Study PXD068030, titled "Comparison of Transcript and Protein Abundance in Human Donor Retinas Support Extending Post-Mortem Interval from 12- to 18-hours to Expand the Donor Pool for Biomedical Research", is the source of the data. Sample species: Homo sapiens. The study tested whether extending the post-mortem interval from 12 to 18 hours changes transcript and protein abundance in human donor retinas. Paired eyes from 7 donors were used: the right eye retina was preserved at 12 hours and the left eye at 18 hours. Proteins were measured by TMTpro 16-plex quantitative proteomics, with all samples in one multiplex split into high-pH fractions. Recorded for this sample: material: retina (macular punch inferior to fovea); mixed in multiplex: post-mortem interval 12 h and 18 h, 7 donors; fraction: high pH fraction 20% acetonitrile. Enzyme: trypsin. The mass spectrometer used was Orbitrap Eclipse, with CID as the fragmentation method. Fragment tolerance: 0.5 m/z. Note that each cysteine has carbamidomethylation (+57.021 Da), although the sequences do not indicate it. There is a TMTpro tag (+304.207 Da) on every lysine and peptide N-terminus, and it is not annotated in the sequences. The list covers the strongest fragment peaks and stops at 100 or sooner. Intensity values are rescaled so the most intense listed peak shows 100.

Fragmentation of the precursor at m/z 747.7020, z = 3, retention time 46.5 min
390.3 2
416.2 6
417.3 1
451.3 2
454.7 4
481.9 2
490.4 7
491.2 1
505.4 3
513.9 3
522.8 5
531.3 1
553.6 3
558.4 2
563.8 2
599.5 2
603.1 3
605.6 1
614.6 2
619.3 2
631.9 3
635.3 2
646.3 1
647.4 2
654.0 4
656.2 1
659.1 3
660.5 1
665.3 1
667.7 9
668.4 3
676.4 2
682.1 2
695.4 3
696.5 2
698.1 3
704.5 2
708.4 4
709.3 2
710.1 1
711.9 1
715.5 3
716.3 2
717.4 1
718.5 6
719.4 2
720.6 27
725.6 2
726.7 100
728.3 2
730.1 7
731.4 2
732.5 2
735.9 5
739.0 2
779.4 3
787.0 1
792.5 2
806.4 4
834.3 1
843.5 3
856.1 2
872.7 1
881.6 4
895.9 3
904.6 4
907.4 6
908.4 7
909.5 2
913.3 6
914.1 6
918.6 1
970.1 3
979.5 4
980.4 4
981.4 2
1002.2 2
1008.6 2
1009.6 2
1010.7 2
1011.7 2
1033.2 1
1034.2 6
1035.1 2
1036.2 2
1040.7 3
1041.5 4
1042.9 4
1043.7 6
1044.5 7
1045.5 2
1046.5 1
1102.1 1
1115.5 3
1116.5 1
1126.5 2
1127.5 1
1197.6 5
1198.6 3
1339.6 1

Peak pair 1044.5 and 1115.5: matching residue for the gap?
A gap of 71.0 fits alanine (A), residue mass 71.0.

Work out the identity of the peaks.
416.2 [y3]; 417.3 [y3 13C]; 631.9 [y10++]; 667.7 [b11++ or y11++]; 708.4 [b5]; 709.3 [b5 13C]; 718.5 [b12++]; 779.4 [b6]; 806.4 [y6]; 907.4 [y7]; 908.4 [b7]; 909.5 [b7 13C]; 970.1 [b16++]; 979.5 [b8]; 1044.5 [y8]; 1045.5 [y8 13C]; 1115.5 [y9]; 1116.5 [y9 13C]; 1126.5 [b9]; 1127.5 [b9 13C]; 1197.6 [b10]; 1198.6 [b10 13C]

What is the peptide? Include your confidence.
* TSGSAAEAFAHTM(ox)QDLQR [0.99]

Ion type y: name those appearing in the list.
y3, y6, y7, y8, y9 and y10.